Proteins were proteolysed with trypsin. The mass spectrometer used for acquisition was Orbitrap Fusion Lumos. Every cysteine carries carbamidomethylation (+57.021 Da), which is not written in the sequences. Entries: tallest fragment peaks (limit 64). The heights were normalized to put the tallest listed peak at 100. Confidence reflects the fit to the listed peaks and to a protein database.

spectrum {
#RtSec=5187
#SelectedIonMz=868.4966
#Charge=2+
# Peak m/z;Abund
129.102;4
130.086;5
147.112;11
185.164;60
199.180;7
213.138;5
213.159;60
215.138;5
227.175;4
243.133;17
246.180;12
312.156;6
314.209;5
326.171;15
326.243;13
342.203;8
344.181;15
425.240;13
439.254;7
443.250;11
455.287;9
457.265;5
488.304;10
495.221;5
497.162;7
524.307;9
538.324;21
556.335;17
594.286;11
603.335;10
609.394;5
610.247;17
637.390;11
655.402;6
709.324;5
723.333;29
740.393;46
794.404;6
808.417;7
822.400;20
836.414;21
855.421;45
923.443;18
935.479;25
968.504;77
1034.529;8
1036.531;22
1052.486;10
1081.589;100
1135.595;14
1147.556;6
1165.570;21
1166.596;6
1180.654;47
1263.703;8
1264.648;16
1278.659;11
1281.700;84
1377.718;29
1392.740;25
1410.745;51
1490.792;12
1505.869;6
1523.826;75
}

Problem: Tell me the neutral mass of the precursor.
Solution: Neutral mass = 2 × (m/z − 1.00728) = 1734.979 Da.

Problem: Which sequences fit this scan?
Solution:
1. VIIETVLLDHDEIVK, firm

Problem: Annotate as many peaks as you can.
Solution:
ion	m/z
y1-H2O	129.102
y1-NH3	130.086
y1	147.112
a2	185.164
internal II-CO	199.180
b2	213.159
internal IE-CO	215.138
internal II	227.175
internal IE	243.133
y2	246.180
internal TVL	314.209
internal IET-H2O	326.171
b3	326.243
internal LLD	342.203
internal IET	344.181
internal IETV	443.250
b4	455.287
internal IIET	457.265
y4	488.304
internal HDEI	495.221
internal DHDE	497.162
b5-H2O	538.324
b5	556.335
y5	603.335
b6-H2O	637.390
b6	655.402
y6	740.393
y7	855.421
y8	968.504
y9	1081.589
y10	1180.654
y11-H2O	1263.703
y11	1281.700
b12	1377.718
y12-H2O	1392.740
y12	1410.745
b13	1490.792
y13	1523.826

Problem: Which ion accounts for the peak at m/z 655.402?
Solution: m/z 655.402, ion b6, the first 6 residues (VIIETV), charge 1+.

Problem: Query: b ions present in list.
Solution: b2, b3, b4, b5, b6, b12 and b13.